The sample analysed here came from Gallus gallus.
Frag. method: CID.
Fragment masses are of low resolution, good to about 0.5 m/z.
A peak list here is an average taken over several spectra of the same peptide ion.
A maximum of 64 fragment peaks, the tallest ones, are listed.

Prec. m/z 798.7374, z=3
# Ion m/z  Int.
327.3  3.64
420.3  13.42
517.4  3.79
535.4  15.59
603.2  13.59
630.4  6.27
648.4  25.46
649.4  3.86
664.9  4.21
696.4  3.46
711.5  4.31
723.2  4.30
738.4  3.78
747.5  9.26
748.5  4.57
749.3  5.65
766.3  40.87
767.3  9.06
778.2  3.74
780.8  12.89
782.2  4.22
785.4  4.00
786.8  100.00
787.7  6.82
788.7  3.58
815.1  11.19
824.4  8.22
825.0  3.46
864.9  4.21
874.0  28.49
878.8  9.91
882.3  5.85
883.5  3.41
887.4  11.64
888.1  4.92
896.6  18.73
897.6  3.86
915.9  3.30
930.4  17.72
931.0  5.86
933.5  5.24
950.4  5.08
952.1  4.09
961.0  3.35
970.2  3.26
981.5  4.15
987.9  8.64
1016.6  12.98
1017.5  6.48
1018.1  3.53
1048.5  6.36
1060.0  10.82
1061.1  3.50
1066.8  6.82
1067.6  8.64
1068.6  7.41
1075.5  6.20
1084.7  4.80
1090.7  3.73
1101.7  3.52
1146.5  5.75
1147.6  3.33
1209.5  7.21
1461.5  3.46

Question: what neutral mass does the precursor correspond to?
2393.190 Da, obtained as 3 × (m/z − 1.00728).

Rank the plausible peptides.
{"LINDFYPSPVTVDWVIDGSTR": "99%"}

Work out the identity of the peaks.
420.3 -> y4; 535.4 -> y5 +D; 648.4 -> y6 +I; 747.5 -> y7 +V; 1048.5 -> y9 +DW; 815.1 -> y15^2; 896.6 -> y16^2 +Y; 970.2 -> y17^2 +F; 1084.7 -> y19^2 +ND; 603.2 -> b5; 950.4 -> b8 +YPS; 1146.5 -> b10 +PV; 824.4 -> b14^2; 874.0 -> b15^2 +V; 930.4 -> b16^2 +I; 987.9 -> b17^2 +D; 1016.6 -> b18^2 +G; 1060.0 -> b19^2 +S; 517.4 -> y5-H2O; 630.4 -> y6-H2O; 766.3 -> b6 or y14^2; 649.4 -> y6 isotope

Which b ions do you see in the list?
b5, b8, b10, b14, b15, b16, b17, b18 and b19.